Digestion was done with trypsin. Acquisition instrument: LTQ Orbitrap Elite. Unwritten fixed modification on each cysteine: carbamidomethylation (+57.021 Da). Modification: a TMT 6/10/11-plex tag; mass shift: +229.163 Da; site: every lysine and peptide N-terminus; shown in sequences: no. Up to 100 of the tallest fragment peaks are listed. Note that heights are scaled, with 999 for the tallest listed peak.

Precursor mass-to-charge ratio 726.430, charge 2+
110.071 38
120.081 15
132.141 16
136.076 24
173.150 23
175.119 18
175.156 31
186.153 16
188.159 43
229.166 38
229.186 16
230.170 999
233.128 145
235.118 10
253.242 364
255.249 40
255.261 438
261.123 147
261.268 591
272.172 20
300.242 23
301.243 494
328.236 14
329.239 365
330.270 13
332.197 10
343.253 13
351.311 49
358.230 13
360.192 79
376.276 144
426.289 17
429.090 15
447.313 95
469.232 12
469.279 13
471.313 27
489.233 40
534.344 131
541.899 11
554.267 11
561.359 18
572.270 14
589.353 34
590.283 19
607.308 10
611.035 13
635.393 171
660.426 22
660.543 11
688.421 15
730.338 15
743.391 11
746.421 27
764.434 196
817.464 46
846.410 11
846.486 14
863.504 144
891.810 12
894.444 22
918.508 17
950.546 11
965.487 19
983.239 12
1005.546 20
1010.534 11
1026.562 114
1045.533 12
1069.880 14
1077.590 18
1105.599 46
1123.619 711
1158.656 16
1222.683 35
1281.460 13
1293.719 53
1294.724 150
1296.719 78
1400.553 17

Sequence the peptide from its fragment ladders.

The precursor appears at m/z 726.430 with charge 2+; its neutral mass is 1450.845 Da.

y series (read from the C-terminus; start 19.018, water plus a proton):
y1 376.276: +357.258 = K(+229.16)
y2 447.313: +71.037 = A
y3 534.344: +87.031 = S
y4 635.393: +101.049 = T
y5 764.434: +129.041 = E
y6 863.504: +99.070 = V
y7 1026.562: +163.058 = Y
y8 1123.619: +97.057 = P
Last y ion to MH+: 328.23 = V with the terminal +229.16

With a proton (1.007) as the starting point, the b ladder from the N-terminus reads:
b1 329.239: +328.232 = V with the terminal +229.16
b2 426.289: +97.050 = P
b3 589.353: +163.064 = Y
b4 688.421: +99.068 = V
b5 817.464: +129.043 = E
b6 918.508: +101.044 = T
b7 1005.546: +87.038 = S
From: last b ion; to: whole peptide (MH+ - H2O); difference: 428.30 = perhaps A + K(+229.16) (order unknown)

It matches VPYVETSAK, which is 1450.844 Da by calculation.

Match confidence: secure
Annotation:
m/z 230.170: cleaved tag
m/z 1123.619: y(8)
m/z 301.243: a(1)
m/z 329.239: b(1)
m/z 764.434: y(5)
m/z 635.393: y(4)
m/z 261.123: int(PY)
m/z 233.128: int(PY-CO)
m/z 863.504: y(6)
m/z 376.276: y(1)
m/z 534.344: y(3)
m/z 1026.562: y(7)
m/z 447.313: y(2)
m/z 360.192: int(PYV)
m/z 1105.599: y(8)-H2O
m/z 817.464: b(5)
m/z 489.233: int(PYVE)
m/z 589.353: b(3)
m/z 746.421: y(5)-H2O
m/z 136.076: immonium Y
m/z 660.426: a(4)
m/z 1005.546: b(7)
m/z 590.283: int(PYVET)
m/z 561.359: a(3)
m/z 426.289: b(2)
m/z 918.508: b(6)
m/z 688.421: b(4)